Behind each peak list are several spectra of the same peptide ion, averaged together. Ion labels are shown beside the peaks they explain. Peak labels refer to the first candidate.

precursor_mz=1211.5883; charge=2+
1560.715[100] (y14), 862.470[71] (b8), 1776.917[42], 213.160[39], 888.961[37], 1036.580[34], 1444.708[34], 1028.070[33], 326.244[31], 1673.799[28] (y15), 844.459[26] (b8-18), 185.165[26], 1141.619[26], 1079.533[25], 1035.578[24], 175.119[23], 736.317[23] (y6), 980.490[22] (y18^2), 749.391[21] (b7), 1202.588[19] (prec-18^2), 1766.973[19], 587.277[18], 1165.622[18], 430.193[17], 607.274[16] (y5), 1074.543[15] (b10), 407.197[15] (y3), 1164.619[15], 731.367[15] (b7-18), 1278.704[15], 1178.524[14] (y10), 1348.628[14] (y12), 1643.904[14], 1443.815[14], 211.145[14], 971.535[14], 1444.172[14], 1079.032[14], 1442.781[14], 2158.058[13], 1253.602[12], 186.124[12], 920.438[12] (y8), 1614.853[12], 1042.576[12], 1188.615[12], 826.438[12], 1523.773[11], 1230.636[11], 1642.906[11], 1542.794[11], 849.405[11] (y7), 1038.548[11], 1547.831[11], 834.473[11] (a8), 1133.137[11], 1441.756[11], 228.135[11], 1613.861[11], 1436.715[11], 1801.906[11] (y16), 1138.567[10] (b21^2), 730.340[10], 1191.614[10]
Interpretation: FSIDGTKLPDAVEEAIEAEMEK (very strong)
Modified residues: none
Matched intensity: 36%
Protein's organism: Escherichia coli

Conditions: The biological source of the sample is Escherichia coli. The fragments were produced by HCD.